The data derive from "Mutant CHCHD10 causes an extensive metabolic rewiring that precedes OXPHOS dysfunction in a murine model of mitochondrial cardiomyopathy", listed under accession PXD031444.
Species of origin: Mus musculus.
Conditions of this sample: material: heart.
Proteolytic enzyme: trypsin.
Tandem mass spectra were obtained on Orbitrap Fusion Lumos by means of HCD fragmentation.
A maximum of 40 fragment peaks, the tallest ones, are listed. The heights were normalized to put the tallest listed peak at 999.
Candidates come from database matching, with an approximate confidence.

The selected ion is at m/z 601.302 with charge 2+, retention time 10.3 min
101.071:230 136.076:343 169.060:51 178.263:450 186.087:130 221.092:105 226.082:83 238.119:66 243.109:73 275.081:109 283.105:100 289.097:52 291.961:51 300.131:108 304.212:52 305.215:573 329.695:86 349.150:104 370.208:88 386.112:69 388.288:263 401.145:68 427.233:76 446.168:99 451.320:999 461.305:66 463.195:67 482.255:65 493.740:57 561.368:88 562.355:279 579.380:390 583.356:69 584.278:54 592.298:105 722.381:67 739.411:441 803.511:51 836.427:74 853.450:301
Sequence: YGQNC[Carbamidomethyl]QK[TMTpro] [0.98]
Share of listed intensity explained: 73%
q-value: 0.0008
Protein match: Protein phosphatase 1G (Ppm1g, Q61074)
Position in protein: 160-166
Taxon: Mus musculus
Observed mass: 1200.589 Da
Stretches of unproven order: Y1-G2
Ions assigned:
| m/z | ion |
|---|---|
| 101.071 | imm Q |
| 136.076 | imm Y |
| 186.087 | GQ internal |
| 221.092 | b2 |
| 243.109 | QN internal |
| 275.081 | NC[Carbamidomethyl] internal |
| 289.097 | C[Carbamidomethyl]Q internal |
| 300.131 | GQN internal |
| 305.215 | cleaved tag |
| 349.150 | b3 |
| 427.233 | y4++ |
| 446.168 | b4-NH3 |
| 451.320 | y1 |
| 463.195 | b4 |
| 561.368 | y2-H2O |
| 562.355 | y2-NH3 |
| 579.380 | y2 |
| 592.298 | precursor-H2O++ |
| 722.381 | y3-NH3 |
| 739.411 | y3 |
| 836.427 | y4-NH3 |
| 853.450 | y4 |